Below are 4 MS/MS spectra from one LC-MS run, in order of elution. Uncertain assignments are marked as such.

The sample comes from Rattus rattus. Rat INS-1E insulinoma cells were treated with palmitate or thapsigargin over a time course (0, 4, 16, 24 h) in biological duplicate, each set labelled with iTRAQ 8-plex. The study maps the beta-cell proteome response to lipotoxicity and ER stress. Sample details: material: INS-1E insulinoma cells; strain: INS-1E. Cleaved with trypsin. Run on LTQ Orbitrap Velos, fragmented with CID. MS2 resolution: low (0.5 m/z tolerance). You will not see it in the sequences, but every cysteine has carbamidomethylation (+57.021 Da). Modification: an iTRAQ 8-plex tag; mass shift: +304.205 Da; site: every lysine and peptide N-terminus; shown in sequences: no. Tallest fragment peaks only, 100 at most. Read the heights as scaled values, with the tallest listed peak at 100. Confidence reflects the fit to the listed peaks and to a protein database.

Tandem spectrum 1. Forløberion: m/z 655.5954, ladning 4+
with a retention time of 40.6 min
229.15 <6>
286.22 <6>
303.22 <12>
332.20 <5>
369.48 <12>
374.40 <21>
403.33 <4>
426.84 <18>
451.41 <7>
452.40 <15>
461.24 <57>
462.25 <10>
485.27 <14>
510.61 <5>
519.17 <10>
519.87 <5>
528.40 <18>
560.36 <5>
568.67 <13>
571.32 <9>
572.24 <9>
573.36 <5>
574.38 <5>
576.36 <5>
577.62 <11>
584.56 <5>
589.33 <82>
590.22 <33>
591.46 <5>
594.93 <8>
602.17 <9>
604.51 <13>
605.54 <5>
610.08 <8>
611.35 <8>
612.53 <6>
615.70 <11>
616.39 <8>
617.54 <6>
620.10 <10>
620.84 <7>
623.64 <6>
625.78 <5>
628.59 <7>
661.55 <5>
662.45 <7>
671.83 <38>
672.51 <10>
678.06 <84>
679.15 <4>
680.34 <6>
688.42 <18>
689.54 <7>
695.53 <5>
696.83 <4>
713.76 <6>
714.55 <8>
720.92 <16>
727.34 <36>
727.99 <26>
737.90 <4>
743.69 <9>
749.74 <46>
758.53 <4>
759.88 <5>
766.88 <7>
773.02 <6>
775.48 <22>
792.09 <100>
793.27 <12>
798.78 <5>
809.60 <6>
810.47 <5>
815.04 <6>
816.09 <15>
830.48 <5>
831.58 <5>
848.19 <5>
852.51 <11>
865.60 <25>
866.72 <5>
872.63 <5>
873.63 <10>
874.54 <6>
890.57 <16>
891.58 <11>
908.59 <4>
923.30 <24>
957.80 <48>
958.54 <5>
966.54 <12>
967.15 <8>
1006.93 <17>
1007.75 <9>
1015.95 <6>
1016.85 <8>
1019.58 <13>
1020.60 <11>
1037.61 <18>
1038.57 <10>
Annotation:
m/z 303.22: y_2 +QR
m/z 374.40: y_3 +A
m/z 461.24: y_4 +S
m/z 589.33: y_5 +Q
m/z 688.42: y_6 +V
m/z 775.48: y_7 +S
m/z 890.57: y_8 +D
m/z 1037.61: y_9 +F
m/z 369.48: b_1++ +K
m/z 852.51: b_2 +N(+0.98)
m/z 426.84: b_2++
m/z 604.51: b_6++
m/z 678.06: b_7++ +M(+15.99)
m/z 727.34: b_8++ +V
m/z 792.09: b_9++ +E
m/z 865.60: b_10++ +F
m/z 923.30: b_11++ +D
m/z 966.54: b_12++ +S
m/z 571.32: y_5-H2O
m/z 1019.58: y_9-H2O
m/z 957.80: b_12-H2O++
m/z 462.25: y_4 iso1
m/z 590.22: y_5 iso1
m/z 689.54: y_6 iso1
m/z 1020.60: y_9-H2O iso1
m/z 1038.57: y_9 iso1
Peptide call: KN(+0.98)GVQAM(+15.99)VEFDSVQSAQR
P(correct): 0.95
Other contenders: -
Share of listed intensity explained: 53%
Bonds covered: 13 of 17
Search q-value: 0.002

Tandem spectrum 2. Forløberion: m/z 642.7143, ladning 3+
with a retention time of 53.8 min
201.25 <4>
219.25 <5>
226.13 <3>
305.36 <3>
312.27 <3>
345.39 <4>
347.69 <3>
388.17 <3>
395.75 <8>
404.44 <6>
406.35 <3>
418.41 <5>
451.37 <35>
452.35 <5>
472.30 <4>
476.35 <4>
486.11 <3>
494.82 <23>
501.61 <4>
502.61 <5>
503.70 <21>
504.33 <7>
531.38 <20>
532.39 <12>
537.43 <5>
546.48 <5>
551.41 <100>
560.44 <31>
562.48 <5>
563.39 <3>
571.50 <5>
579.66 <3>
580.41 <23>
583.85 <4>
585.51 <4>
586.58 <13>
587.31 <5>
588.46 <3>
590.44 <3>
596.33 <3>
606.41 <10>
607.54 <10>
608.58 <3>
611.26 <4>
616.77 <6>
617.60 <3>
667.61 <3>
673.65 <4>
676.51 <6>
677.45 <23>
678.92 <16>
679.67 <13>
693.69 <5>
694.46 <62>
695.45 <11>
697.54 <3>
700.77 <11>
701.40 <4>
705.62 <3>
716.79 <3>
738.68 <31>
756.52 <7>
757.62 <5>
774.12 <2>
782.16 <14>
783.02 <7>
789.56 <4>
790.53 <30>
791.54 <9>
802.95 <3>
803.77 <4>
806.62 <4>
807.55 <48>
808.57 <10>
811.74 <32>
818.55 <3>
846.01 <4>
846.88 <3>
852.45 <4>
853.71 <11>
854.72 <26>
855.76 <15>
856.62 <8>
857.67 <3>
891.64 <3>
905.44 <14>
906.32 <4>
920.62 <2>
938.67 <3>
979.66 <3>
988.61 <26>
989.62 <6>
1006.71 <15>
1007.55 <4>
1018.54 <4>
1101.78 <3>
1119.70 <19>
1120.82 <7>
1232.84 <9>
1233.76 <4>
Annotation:
m/z 451.37: y_1 +K
m/z 580.41: y_2 +Q(+0.98)
m/z 694.46: y_3 +N
m/z 807.55: y_4 +I
m/z 920.62: y_5 +I
m/z 406.35: b_1 +T
m/z 606.41: b_3 +SI
m/z 677.45: b_4 +A
m/z 790.53: b_5 +I
m/z 905.44: b_6 +D
m/z 1006.71: b_7 +T
m/z 503.70: b_7++
m/z 1119.70: b_8 +I
m/z 560.44: b_8++
m/z 1232.84: b_9 +I
m/z 738.68: b_11++ +NQ(+0.98)
m/z 789.56: y_4-H2O
m/z 988.61: b_7-H2O
m/z 494.82: b_7-H2O++
m/z 551.41: b_8-H2O++
m/z 452.35: y_1 iso1
m/z 695.45: y_3 iso1
m/z 791.54: b_5 iso1
m/z 808.57: y_4 iso1
m/z 906.32: b_6 iso1
m/z 989.62: b_7-H2O iso1
m/z 1007.55: b_7 iso1
m/z 1120.82: b_8 iso1
m/z 1233.76: b_9 iso1
Peptide call: TSIAIDTIINQ(+0.98)K
P(correct): 0.90
Other contenders: TSIAIDTIIN(+0.98)QK [0.05]
Positional isomers that this scan does not fully resolve.
Share of listed intensity explained: 58%
Bonds covered: 10 of 11
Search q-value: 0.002

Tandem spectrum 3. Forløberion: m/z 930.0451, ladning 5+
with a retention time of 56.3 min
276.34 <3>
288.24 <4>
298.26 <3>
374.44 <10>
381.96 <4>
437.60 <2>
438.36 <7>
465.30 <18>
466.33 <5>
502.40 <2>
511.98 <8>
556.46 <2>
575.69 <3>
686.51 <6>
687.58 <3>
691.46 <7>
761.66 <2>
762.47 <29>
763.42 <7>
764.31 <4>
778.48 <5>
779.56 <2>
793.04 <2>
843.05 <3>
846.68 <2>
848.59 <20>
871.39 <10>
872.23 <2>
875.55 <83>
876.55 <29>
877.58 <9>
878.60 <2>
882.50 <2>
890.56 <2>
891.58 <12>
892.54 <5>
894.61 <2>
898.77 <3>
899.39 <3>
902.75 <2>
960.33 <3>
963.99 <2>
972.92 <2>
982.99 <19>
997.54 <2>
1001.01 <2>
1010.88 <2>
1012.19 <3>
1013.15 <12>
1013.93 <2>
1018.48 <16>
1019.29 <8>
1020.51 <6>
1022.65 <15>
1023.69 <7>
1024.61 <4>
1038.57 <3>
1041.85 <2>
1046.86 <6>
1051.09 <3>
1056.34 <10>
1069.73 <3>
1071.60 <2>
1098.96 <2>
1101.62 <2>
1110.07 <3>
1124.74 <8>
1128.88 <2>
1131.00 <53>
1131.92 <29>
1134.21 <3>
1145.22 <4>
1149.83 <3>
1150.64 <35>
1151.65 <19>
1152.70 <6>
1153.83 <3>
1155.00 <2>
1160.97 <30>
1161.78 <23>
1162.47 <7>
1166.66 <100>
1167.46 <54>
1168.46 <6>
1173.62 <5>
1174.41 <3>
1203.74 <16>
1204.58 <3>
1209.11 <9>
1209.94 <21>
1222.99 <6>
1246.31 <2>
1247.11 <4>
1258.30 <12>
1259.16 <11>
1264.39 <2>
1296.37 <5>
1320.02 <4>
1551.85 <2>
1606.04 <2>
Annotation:
m/z 288.24: y_2 +IR
m/z 502.40: y_4 +VD
m/z 1018.48: y_23+++
m/z 1166.66: y_27+++
m/z 1209.11: y_28+++ +Q
m/z 1258.30: y_29+++ +F
m/z 465.30: b_1 +C
m/z 691.46: b_3 +PE
m/z 762.47: b_4 +A
m/z 875.55: b_5 +L
m/z 1022.65: b_6 +F
m/z 1150.64: b_7 +Q
m/z 1124.74: b_17++
m/z 466.33: b_1 iso1
m/z 763.42: b_4 iso1
m/z 876.55: b_5 iso1
m/z 1023.69: b_6 iso1
m/z 1151.65: b_7 iso1
Peptide call: CPEALFQPSFLGM(+31.99)ESCGIHETTFNSIM(+15.99)KCDVDIR
P(correct): 0.30
Other contenders: anything else [0.70]

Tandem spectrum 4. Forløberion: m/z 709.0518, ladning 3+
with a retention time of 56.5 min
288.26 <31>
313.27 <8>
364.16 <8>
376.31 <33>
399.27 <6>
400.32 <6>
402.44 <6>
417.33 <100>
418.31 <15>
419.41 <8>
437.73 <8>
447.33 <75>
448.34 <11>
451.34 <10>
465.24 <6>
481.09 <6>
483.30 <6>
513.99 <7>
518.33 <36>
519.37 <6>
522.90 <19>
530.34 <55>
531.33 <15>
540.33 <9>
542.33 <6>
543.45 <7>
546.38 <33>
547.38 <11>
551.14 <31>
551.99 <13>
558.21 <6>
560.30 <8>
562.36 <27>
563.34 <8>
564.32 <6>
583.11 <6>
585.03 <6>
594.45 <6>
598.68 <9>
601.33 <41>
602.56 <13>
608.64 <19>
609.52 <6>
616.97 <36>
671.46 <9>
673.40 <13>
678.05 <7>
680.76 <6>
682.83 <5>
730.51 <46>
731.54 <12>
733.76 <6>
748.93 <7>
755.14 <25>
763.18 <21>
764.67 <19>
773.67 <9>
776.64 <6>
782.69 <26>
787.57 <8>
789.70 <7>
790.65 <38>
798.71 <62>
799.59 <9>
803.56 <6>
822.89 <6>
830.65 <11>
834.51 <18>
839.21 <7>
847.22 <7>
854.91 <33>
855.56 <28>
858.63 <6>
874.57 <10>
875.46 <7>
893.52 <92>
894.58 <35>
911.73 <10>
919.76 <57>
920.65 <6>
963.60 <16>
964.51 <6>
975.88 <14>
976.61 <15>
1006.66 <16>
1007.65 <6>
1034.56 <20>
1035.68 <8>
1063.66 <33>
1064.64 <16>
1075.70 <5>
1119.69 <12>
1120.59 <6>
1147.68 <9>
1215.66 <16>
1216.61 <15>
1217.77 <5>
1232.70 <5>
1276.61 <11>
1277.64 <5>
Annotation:
m/z 288.26: y_2 +LR
m/z 417.33: y_3 +E
m/z 530.34: y_4 +L
m/z 601.33: y_5 +A
m/z 730.51: y_6 +E
m/z 893.52: y_7 +Y
m/z 1006.66: y_8 +I
m/z 1063.66: y_9 +G
m/z 583.11: y_10++ +T
m/z 790.65: y_15++
m/z 376.31: b_1 +A
m/z 447.33: b_2 +A
m/z 546.38: b_3 +V
m/z 803.56: b_6 +P(+15.99)SG
m/z 874.57: b_7 +A
m/z 1119.69: b_10 +STG
m/z 1232.70: b_11 +I
m/z 616.97: b_11++
m/z 763.18: b_13++ +YE
m/z 798.71: b_14++ +A
m/z 854.91: b_15++ +L
m/z 919.76: b_16++ +E
m/z 399.27: y_3-H2O
m/z 1147.68: y_10-NH3
m/z 522.90: b_9-H2O++
m/z 518.33: a_3
m/z 418.31: y_3 iso1
m/z 448.34: b_2 iso1
m/z 531.33: y_4 iso1
m/z 547.38: b_3 iso1
m/z 731.54: y_6 iso1
m/z 894.58: y_7 iso1
m/z 1007.65: y_8 iso1
m/z 1064.64: y_9 iso1
m/z 1120.59: b_10 iso1
Peptide call: AAVP(+15.99)SGASTGIYEALELR
P(correct): 0.70
Other contenders: anything else [0.30]